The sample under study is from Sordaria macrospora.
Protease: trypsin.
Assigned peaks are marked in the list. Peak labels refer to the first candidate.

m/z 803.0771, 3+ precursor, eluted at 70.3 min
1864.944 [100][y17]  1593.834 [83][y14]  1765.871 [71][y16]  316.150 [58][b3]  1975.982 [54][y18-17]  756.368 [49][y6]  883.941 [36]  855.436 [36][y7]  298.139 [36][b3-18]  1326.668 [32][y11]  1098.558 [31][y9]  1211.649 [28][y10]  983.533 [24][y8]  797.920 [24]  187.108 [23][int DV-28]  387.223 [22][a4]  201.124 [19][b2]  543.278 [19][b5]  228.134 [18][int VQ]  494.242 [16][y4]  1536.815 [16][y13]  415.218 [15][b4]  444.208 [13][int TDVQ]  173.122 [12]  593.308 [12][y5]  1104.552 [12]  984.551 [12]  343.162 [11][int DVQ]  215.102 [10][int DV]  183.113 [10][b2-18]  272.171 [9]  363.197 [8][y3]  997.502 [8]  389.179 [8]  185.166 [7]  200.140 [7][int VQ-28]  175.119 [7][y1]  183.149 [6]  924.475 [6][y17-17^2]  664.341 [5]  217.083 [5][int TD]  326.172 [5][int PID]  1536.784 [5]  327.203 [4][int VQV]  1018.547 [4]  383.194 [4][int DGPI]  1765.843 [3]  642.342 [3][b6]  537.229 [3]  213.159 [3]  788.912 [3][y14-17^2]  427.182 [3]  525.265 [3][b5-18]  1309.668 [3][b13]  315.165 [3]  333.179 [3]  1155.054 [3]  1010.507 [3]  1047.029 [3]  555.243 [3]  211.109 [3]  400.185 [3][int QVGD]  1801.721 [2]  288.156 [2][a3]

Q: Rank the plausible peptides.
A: VTDVQVGDGPIDLDKVYVMSTR (99%)